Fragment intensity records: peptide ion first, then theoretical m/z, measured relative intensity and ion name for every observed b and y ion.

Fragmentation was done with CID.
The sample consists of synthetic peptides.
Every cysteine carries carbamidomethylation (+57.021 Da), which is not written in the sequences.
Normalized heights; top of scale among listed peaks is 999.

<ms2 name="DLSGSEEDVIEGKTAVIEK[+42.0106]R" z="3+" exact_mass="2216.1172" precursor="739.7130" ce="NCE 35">
<peakList>
<ion mz="229.12" intensity="40" assignment="b2"/>
<ion mz="316.15" intensity="20" assignment="b3"/>
<ion mz="345.22" intensity="30" assignment="y2"/>
<ion mz="460.20" intensity="20" assignment="b5"/>
<ion mz="474.27" intensity="50" assignment="y3"/>
<ion mz="522.31" intensity="70" assignment="y9²⁺"/>
<ion mz="586.84" intensity="50" assignment="y10²⁺"/>
<ion mz="587.35" intensity="130" assignment="y4"/>
<ion mz="589.25" intensity="20" assignment="b6"/>
<ion mz="643.38" intensity="60" assignment="y11²⁺"/>
<ion mz="686.42" intensity="130" assignment="y5"/>
<ion mz="692.91" intensity="10" assignment="y12²⁺"/>
<ion mz="718.29" intensity="30" assignment="b7"/>
<ion mz="730.84" intensity="130" assignment="b14²⁺"/>
<ion mz="750.43" intensity="30" assignment="y13²⁺"/>
<ion mz="757.46" intensity="90" assignment="y6"/>
<ion mz="766.36" intensity="50" assignment="b15²⁺"/>
<ion mz="814.95" intensity="90" assignment="y14²⁺"/>
<ion mz="815.89" intensity="70" assignment="b16²⁺"/>
<ion mz="833.32" intensity="50" assignment="b8"/>
<ion mz="858.50" intensity="60" assignment="y7"/>
<ion mz="872.44" intensity="30" assignment="b17²⁺"/>
<ion mz="879.47" intensity="160" assignment="y15²⁺"/>
<ion mz="922.98" intensity="80" assignment="y16²⁺"/>
<ion mz="932.38" intensity="20" assignment="b9"/>
<ion mz="936.96" intensity="10" assignment="b18²⁺"/>
<ion mz="951.49" intensity="370" assignment="y17²⁺"/>
<ion mz="986.60" intensity="120" assignment="y8"/>
<ion mz="995.01" intensity="999" assignment="y18²⁺"/>
<ion mz="1022.01" intensity="20" assignment="b19²⁺"/>
<ion mz="1043.62" intensity="20" assignment="y9"/>
<ion mz="1045.47" intensity="20" assignment="b10"/>
<ion mz="1231.53" intensity="10" assignment="b12"/>
</peakList>
</ms2>

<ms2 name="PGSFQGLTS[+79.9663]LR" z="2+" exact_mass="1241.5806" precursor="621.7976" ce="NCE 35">
<peakList>
<ion mz="288.20" intensity="30" assignment="y2"/>
<ion mz="455.20" intensity="20" assignment="y3"/>
<ion mz="517.24" intensity="20" assignment="b5"/>
<ion mz="556.25" intensity="20" assignment="y4"/>
<ion mz="573.27" intensity="999" assignment="y10²⁺"/>
<ion mz="669.33" intensity="10" assignment="y5"/>
<ion mz="687.35" intensity="20" assignment="b7"/>
<ion mz="726.35" intensity="40" assignment="y6"/>
</peakList>
</ms2>

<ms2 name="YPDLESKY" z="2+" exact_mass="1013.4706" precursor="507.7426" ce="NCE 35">
<peakList>
<ion mz="182.08" intensity="160" assignment="y1"/>
<ion mz="261.12" intensity="100" assignment="b2"/>
<ion mz="310.18" intensity="60" assignment="y2"/>
<ion mz="376.15" intensity="110" assignment="b3"/>
<ion mz="397.21" intensity="200" assignment="y3"/>
<ion mz="417.21" intensity="120" assignment="b7²⁺"/>
<ion mz="426.21" intensity="999" assignment="y7²⁺"/>
<ion mz="489.23" intensity="160" assignment="b4"/>
<ion mz="526.25" intensity="100" assignment="y4"/>
<ion mz="618.28" intensity="170" assignment="b5"/>
<ion mz="639.33" intensity="140" assignment="y5"/>
<ion mz="705.31" intensity="70" assignment="b6"/>
<ion mz="754.36" intensity="410" assignment="y6"/>
<ion mz="833.40" intensity="250" assignment="b7"/>
<ion mz="851.41" intensity="320" assignment="y7"/>
</peakList>
</ms2>

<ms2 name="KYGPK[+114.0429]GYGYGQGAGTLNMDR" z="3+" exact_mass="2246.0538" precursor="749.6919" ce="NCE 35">
<peakList>
<ion mz="268.12" intensity="10" assignment="y4²⁺"/>
<ion mz="290.15" intensity="50" assignment="y2"/>
<ion mz="292.17" intensity="60" assignment="b2"/>
<ion mz="324.66" intensity="10" assignment="y5²⁺"/>
<ion mz="344.69" intensity="30" assignment="b5²⁺"/>
<ion mz="349.19" intensity="70" assignment="b3"/>
<ion mz="373.20" intensity="20" assignment="b6²⁺"/>
<ion mz="375.18" intensity="20" assignment="y6²⁺"/>
<ion mz="403.69" intensity="20" assignment="y7²⁺"/>
<ion mz="421.19" intensity="100" assignment="y3"/>
<ion mz="439.21" intensity="20" assignment="y8²⁺"/>
<ion mz="446.24" intensity="50" assignment="b4"/>
<ion mz="454.73" intensity="40" assignment="b7²⁺"/>
<ion mz="467.72" intensity="40" assignment="y9²⁺"/>
<ion mz="483.25" intensity="50" assignment="b8²⁺"/>
<ion mz="531.75" intensity="50" assignment="y10²⁺"/>
<ion mz="535.23" intensity="370" assignment="y4"/>
<ion mz="560.26" intensity="130" assignment="y11²⁺"/>
<ion mz="564.78" intensity="250" assignment="b9²⁺"/>
<ion mz="593.29" intensity="140" assignment="b10²⁺"/>
<ion mz="641.80" intensity="80" assignment="y12²⁺"/>
<ion mz="648.31" intensity="529" assignment="y5"/>
<ion mz="657.32" intensity="869" assignment="b11²⁺"/>
<ion mz="670.31" intensity="260" assignment="y13²⁺"/>
<ion mz="685.83" intensity="290" assignment="b12²⁺"/>
<ion mz="688.38" intensity="410" assignment="b5"/>
<ion mz="721.35" intensity="659" assignment="b13²⁺"/>
<ion mz="749.36" intensity="20" assignment="y6"/>
<ion mz="780.35" intensity="290" assignment="y15²⁺"/>
<ion mz="800.38" intensity="200" assignment="b15²⁺"/>
<ion mz="806.38" intensity="999" assignment="y7"/>
<ion mz="856.92" intensity="200" assignment="b16²⁺"/>
<ion mz="877.42" intensity="300" assignment="y8"/>
<ion mz="901.42" intensity="50" assignment="y16²⁺"/>
<ion mz="908.46" intensity="190" assignment="b7"/>
<ion mz="913.94" intensity="100" assignment="b17²⁺"/>
<ion mz="934.44" intensity="779" assignment="y9"/>
<ion mz="949.94" intensity="140" assignment="y17²⁺"/>
<ion mz="965.48" intensity="140" assignment="b8"/>
<ion mz="978.46" intensity="160" assignment="y18²⁺"/>
<ion mz="979.46" intensity="569" assignment="b18²⁺"/>
<ion mz="1036.98" intensity="140" assignment="b19²⁺"/>
<ion mz="1059.99" intensity="160" assignment="y19²⁺"/>
<ion mz="1062.50" intensity="60" assignment="y10"/>
<ion mz="1119.52" intensity="170" assignment="y11"/>
<ion mz="1128.55" intensity="170" assignment="b9"/>
<ion mz="1185.57" intensity="110" assignment="b10"/>
<ion mz="1282.58" intensity="10" assignment="y12"/>
<ion mz="1313.63" intensity="60" assignment="b11"/>
<ion mz="1339.61" intensity="20" assignment="y13"/>
<ion mz="1370.65" intensity="10" assignment="b12"/>
</peakList>
</ms2>

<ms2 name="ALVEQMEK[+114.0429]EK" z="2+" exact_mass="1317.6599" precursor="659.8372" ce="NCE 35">
<peakList>
<ion mz="276.16" intensity="70" assignment="y2"/>
<ion mz="284.20" intensity="160" assignment="b3"/>
<ion mz="389.69" intensity="10" assignment="y5²⁺"/>
<ion mz="413.24" intensity="120" assignment="b4"/>
<ion mz="453.72" intensity="70" assignment="y6²⁺"/>
<ion mz="518.29" intensity="460" assignment="y3"/>
<ion mz="541.30" intensity="120" assignment="b5"/>
<ion mz="567.78" intensity="999" assignment="y8²⁺"/>
<ion mz="586.78" intensity="20" assignment="b9²⁺"/>
<ion mz="624.32" intensity="120" assignment="y9²⁺"/>
<ion mz="647.34" intensity="400" assignment="y4"/>
<ion mz="672.34" intensity="100" assignment="b6"/>
<ion mz="778.38" intensity="589" assignment="y5"/>
<ion mz="801.38" intensity="150" assignment="b7"/>
<ion mz="906.43" intensity="509" assignment="y6"/>
<ion mz="1035.48" intensity="649" assignment="y7"/>
<ion mz="1043.52" intensity="120" assignment="b8"/>
<ion mz="1134.55" intensity="210" assignment="y8"/>
<ion mz="1172.56" intensity="190" assignment="b9"/>
</peakList>
</ms2>

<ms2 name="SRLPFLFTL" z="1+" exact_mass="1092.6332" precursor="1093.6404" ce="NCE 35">
<peakList>
<ion mz="357.22" intensity="290" assignment="b3"/>
<ion mz="380.22" intensity="23" assignment="y3"/>
<ion mz="454.28" intensity="35" assignment="b4"/>
<ion mz="493.30" intensity="70" assignment="y4"/>
<ion mz="601.35" intensity="314" assignment="b5"/>
<ion mz="640.37" intensity="46" assignment="y5"/>
<ion mz="714.43" intensity="441" assignment="b6"/>
<ion mz="737.42" intensity="953" assignment="y6"/>
<ion mz="850.51" intensity="581" assignment="y7"/>
<ion mz="861.50" intensity="743" assignment="b7"/>
<ion mz="962.55" intensity="999" assignment="b8"/>
<ion mz="1006.61" intensity="139" assignment="y8"/>
</peakList>
</ms2>

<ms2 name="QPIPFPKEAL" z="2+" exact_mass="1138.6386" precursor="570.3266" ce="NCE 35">
<peakList>
<ion mz="203.14" intensity="30" assignment="y2"/>
<ion mz="226.12" intensity="30" assignment="b2"/>
<ion mz="332.18" intensity="10" assignment="y3"/>
<ion mz="339.20" intensity="110" assignment="b3"/>
<ion mz="401.23" intensity="999" assignment="y7²⁺"/>
<ion mz="457.77" intensity="150" assignment="y8²⁺"/>
<ion mz="460.28" intensity="50" assignment="y4"/>
<ion mz="469.26" intensity="20" assignment="b8²⁺"/>
<ion mz="504.78" intensity="160" assignment="b9²⁺"/>
<ion mz="506.30" intensity="20" assignment="y9²⁺"/>
<ion mz="557.33" intensity="669" assignment="y5"/>
<ion mz="704.40" intensity="50" assignment="y6"/>
<ion mz="801.45" intensity="709" assignment="y7"/>
<ion mz="914.53" intensity="30" assignment="y8"/>
</peakList>
</ms2>

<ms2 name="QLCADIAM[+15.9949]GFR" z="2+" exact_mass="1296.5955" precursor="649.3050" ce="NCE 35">
<peakList>
<ion mz="242.15" intensity="111" assignment="b2"/>
<ion mz="322.19" intensity="55" assignment="y2"/>
<ion mz="379.21" intensity="389" assignment="y3"/>
<ion mz="402.18" intensity="55" assignment="b3"/>
<ion mz="526.24" intensity="333" assignment="y4"/>
<ion mz="528.73" intensity="278" assignment="y9²⁺"/>
<ion mz="585.28" intensity="55" assignment="y10²⁺"/>
<ion mz="597.28" intensity="999" assignment="y5"/>
<ion mz="701.33" intensity="55" assignment="b6"/>
<ion mz="710.37" intensity="333" assignment="y6"/>
<ion mz="825.39" intensity="444" assignment="y7"/>
<ion mz="896.43" intensity="389" assignment="y8"/>
<ion mz="1056.46" intensity="444" assignment="y9"/>
<ion mz="1123.49" intensity="111" assignment="b10"/>
</peakList>
</ms2>